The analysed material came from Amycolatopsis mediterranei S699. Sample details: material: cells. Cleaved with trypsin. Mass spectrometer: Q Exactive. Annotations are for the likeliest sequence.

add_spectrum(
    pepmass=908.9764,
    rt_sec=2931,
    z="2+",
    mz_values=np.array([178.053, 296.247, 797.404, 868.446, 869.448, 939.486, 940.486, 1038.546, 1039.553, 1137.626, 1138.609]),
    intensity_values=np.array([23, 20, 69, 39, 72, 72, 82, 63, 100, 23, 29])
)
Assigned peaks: 797.404 is y7 | 868.446 is y8 +A | 939.486 is y9 +A | 1038.546 is y10 +V | 1137.626 is y11 +V | 940.486 is y9 isotope
Candidate: SSGTSFLVVAAPEPDALR
P(correct): 0.90
Also possible: none close
PTMs: none; Molecular formula: C80H129N21O27; Calculated mass: 1815.9367 Da; Share of listed intensity explained: 59%; Bond coverage: 5 of 17; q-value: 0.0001; From protein: Anion-transporting ATPase (RAM_45415, A0A9R0UE75); Residues: 245-262; Organism: Amycolatopsis mediterranei